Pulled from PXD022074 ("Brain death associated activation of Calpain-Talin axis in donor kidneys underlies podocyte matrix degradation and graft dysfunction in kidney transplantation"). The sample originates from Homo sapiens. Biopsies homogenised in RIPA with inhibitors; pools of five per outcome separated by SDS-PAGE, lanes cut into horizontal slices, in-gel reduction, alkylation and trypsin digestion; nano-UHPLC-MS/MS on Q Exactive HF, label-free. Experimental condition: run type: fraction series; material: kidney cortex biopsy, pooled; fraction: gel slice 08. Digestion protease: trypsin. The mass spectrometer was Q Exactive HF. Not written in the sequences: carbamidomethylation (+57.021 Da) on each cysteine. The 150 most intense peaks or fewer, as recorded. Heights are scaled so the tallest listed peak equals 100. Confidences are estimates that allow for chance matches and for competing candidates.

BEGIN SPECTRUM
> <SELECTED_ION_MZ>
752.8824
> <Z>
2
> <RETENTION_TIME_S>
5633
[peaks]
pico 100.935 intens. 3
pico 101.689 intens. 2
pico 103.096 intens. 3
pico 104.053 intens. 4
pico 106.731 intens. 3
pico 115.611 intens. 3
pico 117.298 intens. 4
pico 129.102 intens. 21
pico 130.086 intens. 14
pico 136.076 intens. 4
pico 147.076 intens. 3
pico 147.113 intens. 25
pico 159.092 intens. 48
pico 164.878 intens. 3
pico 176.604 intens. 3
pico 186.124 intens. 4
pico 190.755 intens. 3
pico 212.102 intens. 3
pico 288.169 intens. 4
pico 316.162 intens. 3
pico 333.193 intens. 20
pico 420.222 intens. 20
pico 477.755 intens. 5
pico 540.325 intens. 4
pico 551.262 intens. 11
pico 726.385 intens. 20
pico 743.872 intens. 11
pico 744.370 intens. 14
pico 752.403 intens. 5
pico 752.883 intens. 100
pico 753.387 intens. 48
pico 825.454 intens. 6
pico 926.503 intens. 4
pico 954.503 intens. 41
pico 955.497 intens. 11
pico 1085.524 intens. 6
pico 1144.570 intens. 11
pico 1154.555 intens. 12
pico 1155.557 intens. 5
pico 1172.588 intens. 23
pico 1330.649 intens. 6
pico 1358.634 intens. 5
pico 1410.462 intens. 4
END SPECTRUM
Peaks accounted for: 104.053 immonium M | 129.102 y1-H2O | 130.086 y1-NH3 | 147.113 y1 | 159.092 immonium W | 316.162 y2-NH3 | 333.193 y2 | 420.222 y3 | 477.755 b9 2+ | 540.325 b5 | 551.262 y4 | 726.385 b7 | 743.872 precursor-H2O 2+ | 744.370 precursor-NH3 2+ | 752.883 precursor 2+ | 753.387 precursor 2+ isotope | 825.454 b8 | 926.503 a9 | 954.503 b9 | 955.497 b9 isotope | 1085.524 b10 | 1144.570 a11 | 1154.555 b11-H2O | 1155.557 b11-H2O isotope | 1172.588 b11 | 1330.649 y12-H2O | 1358.634 b12
Leading candidate: RNVVAGEVEMSWK (prob. 99%)
Elemental formula: C65H105N19O20S
Theoretical neutral mass: 1503.7504 Da
Explained intensity: 90%
Cleavages seen: 7 of 12
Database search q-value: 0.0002
Species: Homo sapiens
Precursor neutral mass: 1503.750 Da
Order not shown by the fragments: R1-A5, G6-E7